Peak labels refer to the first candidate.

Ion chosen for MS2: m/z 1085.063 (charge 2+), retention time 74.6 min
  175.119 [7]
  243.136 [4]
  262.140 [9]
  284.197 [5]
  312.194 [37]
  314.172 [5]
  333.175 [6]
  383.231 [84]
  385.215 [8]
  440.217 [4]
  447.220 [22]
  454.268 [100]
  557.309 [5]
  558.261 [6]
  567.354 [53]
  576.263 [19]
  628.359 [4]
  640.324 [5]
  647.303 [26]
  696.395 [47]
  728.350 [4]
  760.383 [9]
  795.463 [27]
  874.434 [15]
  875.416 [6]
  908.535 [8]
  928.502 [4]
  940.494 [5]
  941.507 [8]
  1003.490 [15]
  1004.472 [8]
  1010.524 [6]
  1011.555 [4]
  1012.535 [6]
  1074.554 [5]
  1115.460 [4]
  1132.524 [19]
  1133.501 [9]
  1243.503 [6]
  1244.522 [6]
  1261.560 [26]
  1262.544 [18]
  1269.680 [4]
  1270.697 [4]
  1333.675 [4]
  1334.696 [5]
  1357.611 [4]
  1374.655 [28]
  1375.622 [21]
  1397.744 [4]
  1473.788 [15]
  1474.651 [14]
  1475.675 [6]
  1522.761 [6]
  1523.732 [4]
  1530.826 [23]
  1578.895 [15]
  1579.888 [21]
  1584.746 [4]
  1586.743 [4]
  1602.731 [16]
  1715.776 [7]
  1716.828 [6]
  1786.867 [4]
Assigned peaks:
int LE	243.136
y2	262.140
a3	284.197
b3	312.194
int ALE	314.172
y3	333.175
b4	383.231
y4	447.220
b5	454.268
y5-H2O	558.261
b6	567.354
y5	576.263
y6	647.303
b7	696.395
y13-H2O++	728.350
y7	760.383
b8	795.463
y8	874.434
b9	908.535
y10	1132.524
y11-NH3	1244.522
y11	1261.560
y12-NH3	1357.611
y12	1374.655
y14-H2O	1584.746
y14	1602.731
y16	1786.867
Leading candidate: [+27.9949]-VAIAALEVLEEENLAENADK
Chance of being right: 90%
Cleavages seen: 15 of 19 | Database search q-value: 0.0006 | Protein: Ornithine aminotransferase, mitochondrial (OAT, P04181) | Protein's organism: Homo sapiens | Observed mass: 2168.111 Da | Residues the ladder does not order: V1-I3, D19-K20

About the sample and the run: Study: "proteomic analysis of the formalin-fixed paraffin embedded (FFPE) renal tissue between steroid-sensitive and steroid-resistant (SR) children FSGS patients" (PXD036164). The sample was taken from Homo sapiens. Conditions of this sample: material: kidney biopsy, formalin-fixed paraffin-embedded; clinical group: focal segmental glomerulosclerosis (children). Protease used: trypsin. Fragmentation: HCD; instrument: Q Exactive HF.